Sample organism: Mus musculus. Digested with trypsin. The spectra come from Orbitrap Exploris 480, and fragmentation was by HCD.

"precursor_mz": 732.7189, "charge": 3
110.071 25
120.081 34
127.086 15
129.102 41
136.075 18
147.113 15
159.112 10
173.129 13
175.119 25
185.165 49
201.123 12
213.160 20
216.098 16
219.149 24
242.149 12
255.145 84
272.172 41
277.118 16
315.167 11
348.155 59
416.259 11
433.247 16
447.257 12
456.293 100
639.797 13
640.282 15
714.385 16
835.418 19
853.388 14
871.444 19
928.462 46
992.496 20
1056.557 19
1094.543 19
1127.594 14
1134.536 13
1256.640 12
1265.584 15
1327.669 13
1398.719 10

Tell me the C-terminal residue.
Arginine, written R.

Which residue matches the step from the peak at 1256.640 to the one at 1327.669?
For a gap of 71.029, the match is alanine (A), with residue mass 71.037.

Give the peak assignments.
- 175.119: y1 +R
- 416.259: y3 +LQ
- 871.444: y7
- 928.462: y8 +G
- 1056.557: y9 +K
- 1127.594: y10 +A
- 1256.640: y11 +E
- 1327.669: y12 +A
- 1398.719: y13 +A
- 835.418: y16++ +AAE
- 992.496: y20++
- 213.160: b2 +VL
- 185.165: a2
- 216.098: int. SGA
- 242.149: int. AVA
- 315.167: int. SGAV

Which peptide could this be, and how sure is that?
VLSGAVAAEAAEAKGPGWDLQR
Estimated confidence: 0.99